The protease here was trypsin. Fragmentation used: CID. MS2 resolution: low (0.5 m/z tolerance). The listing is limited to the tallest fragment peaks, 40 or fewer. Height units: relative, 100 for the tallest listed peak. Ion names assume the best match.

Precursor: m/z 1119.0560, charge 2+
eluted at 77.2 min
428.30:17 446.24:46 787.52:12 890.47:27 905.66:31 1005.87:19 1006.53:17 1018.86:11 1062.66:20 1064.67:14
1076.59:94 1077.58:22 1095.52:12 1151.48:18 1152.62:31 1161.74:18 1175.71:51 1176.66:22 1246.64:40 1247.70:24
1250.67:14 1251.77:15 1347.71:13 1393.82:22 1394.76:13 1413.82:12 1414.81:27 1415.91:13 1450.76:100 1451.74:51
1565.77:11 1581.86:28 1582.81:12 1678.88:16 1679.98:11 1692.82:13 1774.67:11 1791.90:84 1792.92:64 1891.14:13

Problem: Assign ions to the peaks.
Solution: y4 (446.24) | y8 (890.47) | y9 (1076.59) | y10 (1175.71) | y11 (1246.64) | y12 (1393.82) | y13 (1450.76) | y14 (1581.86) | y16^2 (905.66) | b5 (428.30) | b8 (787.52) | b12 (1161.74) | b13 (1347.71) | b16 (1692.82) | b17 (1791.90) | b11 or y20^2 (1062.66) | y9 iso1 (1077.58) | y10 iso1 (1176.66) | y11 iso1 (1247.70) | y12 iso1 (1394.76) | y13 iso1 (1451.74) | y14 iso1 (1582.81) | b17 iso1 (1792.92)

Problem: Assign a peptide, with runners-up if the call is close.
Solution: {"IISGGPMMGFAVWDTEVPTTK": "99%"}

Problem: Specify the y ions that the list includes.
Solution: y4, y8, y9, y10, y11, y12, y13, y14 and y16.

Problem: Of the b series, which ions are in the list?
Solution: b5, b8, b12, b13, b16 and b17.

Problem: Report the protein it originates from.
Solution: Ion-translocating oxidoreductase complex subunit C (rnfC, A0A1M6EGY8, Butyrivibrio fibrisolvens), residues 325 to 345.